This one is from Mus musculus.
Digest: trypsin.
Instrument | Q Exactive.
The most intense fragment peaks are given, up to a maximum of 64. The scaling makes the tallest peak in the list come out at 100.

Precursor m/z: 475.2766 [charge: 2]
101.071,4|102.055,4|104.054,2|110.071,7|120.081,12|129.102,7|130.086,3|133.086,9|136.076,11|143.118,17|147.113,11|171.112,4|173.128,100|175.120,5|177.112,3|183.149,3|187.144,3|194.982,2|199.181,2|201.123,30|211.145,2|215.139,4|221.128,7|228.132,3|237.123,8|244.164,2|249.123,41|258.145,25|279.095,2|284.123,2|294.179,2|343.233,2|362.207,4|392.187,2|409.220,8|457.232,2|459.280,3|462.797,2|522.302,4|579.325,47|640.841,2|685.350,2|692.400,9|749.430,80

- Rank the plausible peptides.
  - SLGLGLAYR, probability 0.99

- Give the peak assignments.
  136.08: imm. Y | 143.12: internal-LG-CO | 171.11: internal-LG | 173.13: a_2 | 175.12: y_1 | 201.12: b_2 | 228.13: internal-GLG | 258.15: b_3 | 409.22: y_3 | 522.30: y_4 | 579.33: y_5 | 749.43: y_7

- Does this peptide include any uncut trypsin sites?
  No missed sites.

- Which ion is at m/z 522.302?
  The peak at m/z 522.302 is y_4: the last 4 residues (LAYR), charge 1+.

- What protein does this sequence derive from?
  Alpha-internexin (Ina, P46660), residues 59 to 67.

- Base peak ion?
  For m/z 173.128, the assignment is a_2: the first 2 residues (SL), charge 1+, minus CO.